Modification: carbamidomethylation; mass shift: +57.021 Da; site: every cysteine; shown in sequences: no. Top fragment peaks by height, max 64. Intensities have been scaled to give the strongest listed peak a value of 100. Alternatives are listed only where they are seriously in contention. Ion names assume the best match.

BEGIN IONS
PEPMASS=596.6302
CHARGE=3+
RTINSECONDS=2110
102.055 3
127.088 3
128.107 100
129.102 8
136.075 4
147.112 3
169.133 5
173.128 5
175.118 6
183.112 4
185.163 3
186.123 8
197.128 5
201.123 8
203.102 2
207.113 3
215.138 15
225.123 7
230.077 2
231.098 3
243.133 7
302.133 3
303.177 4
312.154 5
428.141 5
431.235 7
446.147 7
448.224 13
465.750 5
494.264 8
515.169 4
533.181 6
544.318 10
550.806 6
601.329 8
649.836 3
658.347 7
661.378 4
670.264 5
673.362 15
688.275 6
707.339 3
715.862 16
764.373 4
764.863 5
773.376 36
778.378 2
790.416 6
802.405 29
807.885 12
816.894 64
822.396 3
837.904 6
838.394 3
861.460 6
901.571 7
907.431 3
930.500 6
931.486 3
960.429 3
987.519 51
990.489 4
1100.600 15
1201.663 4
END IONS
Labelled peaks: 175.118 [y1 +R], 303.177 [y2 +Q], 431.235 [y3 +Q], 544.318 [y4 +I], 673.362 [y5 +E], 802.405 [y6 +E], 930.500 [y7 +K], 465.750 [y7 2+], 987.519 [y8 +G], 494.264 [y8 2+], 1100.600 [y9 +I], 550.806 [y9 2+], 1201.663 [y10 +T], 601.329 [y10 2+], 658.347 [y11 2+ +N], 715.862 [y12 2+ +D], 773.376 [y13 2+ +D], 816.894 [y14 2+ +S], 243.133 [b2 +[Acetyl]-LS], 688.275 [b6], 649.836 [y11-NH3 2+], 764.373 [y13-H2O 2+], 764.863 [y13-NH3 2+], 807.885 [y14-H2O 2+], 225.123 [b2-H2O], 670.264 [b6-H2O], 128.107 [a1], 215.138 [a2], 186.123 [int(GK)], 230.077 [int(DN)], 446.147 [int(DDNT)], 102.055 [imm. E]
Ranked matches:
- [Acetyl]-LSDDNTIGKEEIQQR (confidence 99%)
Calculated monoisotopic mass: 1786.8697 Da
Source protein: Spectrin alpha chain, non-erythrocytic 1 (SPTAN1, Q13813)
Protein positions: 1830-1844
Taxon: Homo sapiens
Neutral mass: 1786.869 Da
Order not fixed by the main ion series: none

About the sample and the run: Source organism: Homo sapiens. Proteins were digested with trypsin. The peptide ions were fragmented by HCD.